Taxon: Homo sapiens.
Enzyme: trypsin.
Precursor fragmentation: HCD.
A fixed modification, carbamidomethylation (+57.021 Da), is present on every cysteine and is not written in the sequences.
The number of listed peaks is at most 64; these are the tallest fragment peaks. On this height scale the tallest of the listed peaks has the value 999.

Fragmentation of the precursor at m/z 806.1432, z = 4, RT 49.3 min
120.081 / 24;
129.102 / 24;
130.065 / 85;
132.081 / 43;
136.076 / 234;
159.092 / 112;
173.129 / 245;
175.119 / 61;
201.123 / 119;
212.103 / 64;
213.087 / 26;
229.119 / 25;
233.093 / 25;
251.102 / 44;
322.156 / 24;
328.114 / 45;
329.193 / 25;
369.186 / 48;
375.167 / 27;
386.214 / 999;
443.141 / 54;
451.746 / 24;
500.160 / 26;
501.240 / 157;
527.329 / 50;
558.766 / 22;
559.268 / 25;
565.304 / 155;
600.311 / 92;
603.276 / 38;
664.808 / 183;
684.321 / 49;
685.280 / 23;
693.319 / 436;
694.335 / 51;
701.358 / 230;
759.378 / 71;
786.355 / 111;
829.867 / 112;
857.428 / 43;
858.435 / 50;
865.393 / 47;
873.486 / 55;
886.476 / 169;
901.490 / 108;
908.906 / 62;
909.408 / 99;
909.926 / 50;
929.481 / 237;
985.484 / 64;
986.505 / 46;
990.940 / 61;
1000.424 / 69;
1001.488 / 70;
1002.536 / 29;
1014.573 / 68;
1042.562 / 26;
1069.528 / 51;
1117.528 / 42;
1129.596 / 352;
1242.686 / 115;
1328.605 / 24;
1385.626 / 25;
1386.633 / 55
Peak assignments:
mz,ion
386.214,y4+
693.319,y14++
1129.596,b10+
173.129,a2+
136.076,imm. Y
701.358,y7+
664.808,y13++
886.476,y9+
501.240,y5+
565.304,b10++
201.123,b2+
1242.686,b11+
159.092,imm. W
829.867,y16++
786.355,y15++
901.490,b8+
909.408,y18++ isotope
600.311,y6+
1014.573,b9+
212.103,int. PN
908.906,y18++
175.119,y1+
443.141,int. PDDD
527.329,b5+
369.186,y4-NH3+
865.393,y17++
328.114,int. PDD
251.102,int. YS
603.276,int. PNYID
375.167,int. PNY
500.160,int. PDDDG
213.087,int. PD
233.093,int. YS-H2O
229.119,int. ID
1385.626,y14+
329.193,y3+
559.268,y11++ isotope
1328.605,y13+
558.766,y11++
Sequences that fit:
* SLGIRPNYIDIYSASWGPDDDGKTVDGPGR (prob. 99%)
Modified residues: none
Backbone bonds with an ion: 20 of 29
Species: Homo sapiens